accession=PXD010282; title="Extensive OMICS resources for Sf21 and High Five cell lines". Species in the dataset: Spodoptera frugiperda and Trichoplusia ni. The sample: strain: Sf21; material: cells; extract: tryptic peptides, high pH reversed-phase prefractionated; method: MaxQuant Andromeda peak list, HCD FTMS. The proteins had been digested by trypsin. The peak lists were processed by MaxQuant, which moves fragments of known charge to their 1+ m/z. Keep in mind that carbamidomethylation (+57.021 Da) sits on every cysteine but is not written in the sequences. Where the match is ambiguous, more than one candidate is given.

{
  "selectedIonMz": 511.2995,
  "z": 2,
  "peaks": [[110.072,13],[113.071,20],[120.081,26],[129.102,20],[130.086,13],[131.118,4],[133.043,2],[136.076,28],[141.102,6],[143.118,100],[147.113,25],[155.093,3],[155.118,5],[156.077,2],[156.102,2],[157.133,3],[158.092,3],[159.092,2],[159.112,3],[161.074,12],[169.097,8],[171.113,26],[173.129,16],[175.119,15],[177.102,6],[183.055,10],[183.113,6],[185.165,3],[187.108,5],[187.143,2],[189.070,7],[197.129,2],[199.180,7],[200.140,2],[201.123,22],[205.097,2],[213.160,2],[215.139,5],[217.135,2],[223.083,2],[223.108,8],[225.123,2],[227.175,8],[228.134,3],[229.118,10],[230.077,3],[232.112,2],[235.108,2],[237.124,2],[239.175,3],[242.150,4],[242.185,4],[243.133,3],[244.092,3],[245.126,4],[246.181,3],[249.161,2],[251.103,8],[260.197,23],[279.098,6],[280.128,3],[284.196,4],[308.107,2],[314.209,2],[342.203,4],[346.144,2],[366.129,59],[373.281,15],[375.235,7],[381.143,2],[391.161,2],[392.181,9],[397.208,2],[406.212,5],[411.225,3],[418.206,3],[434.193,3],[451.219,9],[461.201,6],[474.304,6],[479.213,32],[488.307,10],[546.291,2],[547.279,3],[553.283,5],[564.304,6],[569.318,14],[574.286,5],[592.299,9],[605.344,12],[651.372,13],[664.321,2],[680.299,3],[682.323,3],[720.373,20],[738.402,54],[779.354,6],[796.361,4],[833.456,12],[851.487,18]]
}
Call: GLISYDLLK [99%]
PTMs: none
Theoretical neutral mass: 1020.5855 Da
Matched intensity: 50%
Cleavages seen: 7 of 8
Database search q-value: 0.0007
From protein: tRNA (32-2'-O)-methyltransferase regulator THADA (LOC118267903, A0A9R0DP01)
Protein positions: 580-588
Peak annotations: 147.113 is y1; 260.197 is y2; 373.281 is y3; 488.307 is y4; 651.372 is y5; 738.402 is y6; 851.487 is y7; 171.113 is b2; 284.196 is b3; 129.102 is y1-H2O; 130.086 is y1-NH3; 242.185 is y2-H2O; 143.118 is a2; 314.209 is internal LIS; 342.203 is internal DLL; 366.129 is internal SYD; 392.181 is internal YDL; 479.213 is internal ISYD; 136.076 is Imm-Y